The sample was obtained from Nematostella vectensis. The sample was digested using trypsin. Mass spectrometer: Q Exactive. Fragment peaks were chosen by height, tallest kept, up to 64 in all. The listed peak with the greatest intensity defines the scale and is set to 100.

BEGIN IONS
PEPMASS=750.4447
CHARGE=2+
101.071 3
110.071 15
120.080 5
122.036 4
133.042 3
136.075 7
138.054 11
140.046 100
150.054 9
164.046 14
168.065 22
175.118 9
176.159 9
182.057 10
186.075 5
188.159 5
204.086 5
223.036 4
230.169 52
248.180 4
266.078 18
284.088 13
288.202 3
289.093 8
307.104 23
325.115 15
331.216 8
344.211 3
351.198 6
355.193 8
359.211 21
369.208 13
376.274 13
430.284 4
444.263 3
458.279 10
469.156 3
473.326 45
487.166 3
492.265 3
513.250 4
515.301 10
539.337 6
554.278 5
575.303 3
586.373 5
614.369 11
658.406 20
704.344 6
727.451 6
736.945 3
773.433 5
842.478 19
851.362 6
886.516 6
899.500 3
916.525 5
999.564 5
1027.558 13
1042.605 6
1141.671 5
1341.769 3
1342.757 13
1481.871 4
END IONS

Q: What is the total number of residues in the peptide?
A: The peptide has 10 residues.

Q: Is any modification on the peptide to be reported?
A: Yes, a TMT 6/10/11-plex tag on the N-terminus and a TMT 6/10/11-plex tag on K10.

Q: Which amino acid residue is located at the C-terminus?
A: Lysine (K).

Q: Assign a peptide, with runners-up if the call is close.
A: (tmt)-EVGVLDGQPK(tmt) (near certain)

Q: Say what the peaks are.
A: 230.169 = cleaved tag | 473.326 = y2 | 359.211 = b1 | 658.406 = y4 | 842.478 = b6 | 376.274 = y1 | 1027.558 = b8 | 614.369 = b4 | 515.301 = b3 | 458.279 = b2 | 331.216 = a1 | 1042.605 = y8 | 886.516 = y6 | 727.451 = b5 | 586.373 = a4 | 1141.671 = y9 | 773.433 = y5 | 999.564 = a8 | 430.284 = a2 | 899.500 = b7 | 101.071 = imm Q

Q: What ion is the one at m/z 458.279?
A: What appears at m/z 458.279 is b2, namely the first 2 residues (EV), charge 1+.

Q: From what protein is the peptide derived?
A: Translation initiation factor 3 N-terminal domain-containing protein (NEMVEDRAFT_v1g239577, A7RNF7), residues 245 to 254.

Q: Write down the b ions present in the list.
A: b1, b2, b3, b4, b5, b6, b7 and b8.